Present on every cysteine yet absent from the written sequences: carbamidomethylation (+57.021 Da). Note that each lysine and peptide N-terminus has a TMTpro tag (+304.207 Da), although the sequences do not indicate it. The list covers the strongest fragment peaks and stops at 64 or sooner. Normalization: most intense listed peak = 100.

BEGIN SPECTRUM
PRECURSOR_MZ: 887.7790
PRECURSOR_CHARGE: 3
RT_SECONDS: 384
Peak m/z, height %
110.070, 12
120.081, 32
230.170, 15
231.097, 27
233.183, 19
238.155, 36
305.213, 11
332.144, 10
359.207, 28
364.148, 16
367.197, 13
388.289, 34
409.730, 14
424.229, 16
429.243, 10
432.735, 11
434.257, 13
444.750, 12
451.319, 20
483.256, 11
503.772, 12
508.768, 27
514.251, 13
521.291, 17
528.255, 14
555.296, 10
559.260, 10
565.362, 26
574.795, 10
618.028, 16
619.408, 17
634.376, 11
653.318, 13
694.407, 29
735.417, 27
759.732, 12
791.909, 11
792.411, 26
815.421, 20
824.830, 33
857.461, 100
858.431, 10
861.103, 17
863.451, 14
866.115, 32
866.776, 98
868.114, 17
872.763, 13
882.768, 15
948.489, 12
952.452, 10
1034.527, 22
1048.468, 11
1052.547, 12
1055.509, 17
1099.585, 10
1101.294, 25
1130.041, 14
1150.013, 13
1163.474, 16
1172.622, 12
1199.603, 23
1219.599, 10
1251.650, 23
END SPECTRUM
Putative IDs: {"ESLTETSFESM(+15.99)IEYENK": "probable"}
Modified residues: oxidation on M11
Precursor mass error: +4.8 ppm
Explained intensity: 31%
Bond coverage: 11 of 16
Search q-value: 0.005
Peak annotations: 120.08 -> imm F | 305.21 -> whole tag | 332.14 -> TET internal | 364.15 -> SFE internal | 429.24 -> y(4)++ | 434.26 -> b(1) | 451.32 -> y(1) | 521.29 -> b(2) | 565.36 -> y(2) | 634.38 -> b(3) | 694.41 -> y(3) | 735.42 -> b(4) | 857.46 -> y(4) | 1034.53 -> b(7)-H2O | 1052.55 -> b(7) | 1099.59 -> y(6) | 1199.60 -> b(8)

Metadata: The sample originates from Homo sapiens. The sample: run type: fraction series; material: spinal cord tissue; extract: high-pH reversed-phase peptide fraction; fraction: 55. Digestion of the proteins employed trypsin. The peptide ions were fragmented by HCD; the mass spectrometer was Orbitrap Astral.